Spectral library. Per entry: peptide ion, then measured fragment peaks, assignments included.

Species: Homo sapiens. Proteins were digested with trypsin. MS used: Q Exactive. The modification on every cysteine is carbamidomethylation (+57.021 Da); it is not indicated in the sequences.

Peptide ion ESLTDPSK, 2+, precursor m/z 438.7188
[
123.988/31
126.055/52
130.085/41 <y1-17>
132.977/15
134.993/50
147.112/102 <y1>
157.097/23 <internal-PS-28>
165.003/27
166.983/27
171.076/72
173.128/29 <internal-SL-28>
175.118/26
185.092/33 <internal-PS>
187.144/12
189.086/29 <a2>
192.998/130
199.071/68 <b2-18>
199.181/23
201.123/27 <internal-SL>
208.009/10
211.009/999
217.080/21 <b2>
226.019/195
226.119/12
227.002/88
234.145/96 <y2>
237.134/29
246.156/15
266.149/40
313.186/49 <y3-18>
331.197/570 <y3>
395.191/48
446.224/83 <y4>
547.271/222 <y5>
660.354/64 <y6>
]
Chance of being right: 99%